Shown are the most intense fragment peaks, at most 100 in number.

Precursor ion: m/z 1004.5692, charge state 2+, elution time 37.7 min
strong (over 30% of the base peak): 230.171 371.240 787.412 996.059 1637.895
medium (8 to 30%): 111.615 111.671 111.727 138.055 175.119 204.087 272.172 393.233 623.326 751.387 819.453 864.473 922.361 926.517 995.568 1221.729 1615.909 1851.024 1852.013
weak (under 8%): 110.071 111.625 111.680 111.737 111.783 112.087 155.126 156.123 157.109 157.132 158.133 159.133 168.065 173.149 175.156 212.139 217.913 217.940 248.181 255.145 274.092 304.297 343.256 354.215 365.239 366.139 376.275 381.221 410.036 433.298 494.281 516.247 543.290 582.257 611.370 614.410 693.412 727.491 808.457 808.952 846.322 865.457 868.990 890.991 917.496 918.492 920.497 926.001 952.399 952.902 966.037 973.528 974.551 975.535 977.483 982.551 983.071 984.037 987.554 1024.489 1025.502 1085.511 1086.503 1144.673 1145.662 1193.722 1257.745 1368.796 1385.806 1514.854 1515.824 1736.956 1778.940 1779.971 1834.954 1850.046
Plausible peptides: {"[TMT6plex]-YTEQLK[TMT6plex]PFGDVPR": "very strong, 99%"}
Modifications: a TMT 6/10/11-plex tag on the N-terminus and a TMT 6/10/11-plex tag on K6
Chemical formula: C87[13C]8H148N20[15N]2O25
Precursor error: +2.2 ppm
Matched intensity: 58%
Bonds covered: 10 of 12
From protein: Glypican 4 (Gpc4, Q642B0)
Organism: Rattus norvegicus
Peaks accounted for: {"imm R-NH3": 112.087, "y1-H2O": 157.109, "y1": 175.119, "tag ion": 230.171, "y2-NH3": 255.145, "y2": 272.172, "y3-NH3": 354.215, "a1": 365.239, "y3": 371.240, "b1": 393.233, "b2": 494.281, "internal PFGDV": 516.247, "y5": 543.290, "b6 2+": 611.370, "b3": 623.326, "y10 2+": 693.412, "b4": 751.387, "y7": 787.412, "y12 2+": 808.457, "y12 2+ iso1": 808.952, "b10 2+": 819.453, "b5": 864.473, "b11 2+": 868.990, "prec-H2O 2+": 995.568, "prec-NH3 2+": 996.059, "y8": 1144.673, "b6": 1221.729, "y9": 1257.745, "y10-NH3": 1368.796, "y10": 1385.806, "y11": 1514.854, "y12": 1615.909, "b10": 1637.895, "b11": 1736.956}

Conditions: The sample was sourced from Rattus norvegicus. Recorded for this sample: material: adenohypophysis; multiplexed conditions: negative control and GnRH (gonadorelin) treated. Digestion of the proteins employed trypsin. MS2 spectra: HCD, acquired on Q Exactive HF.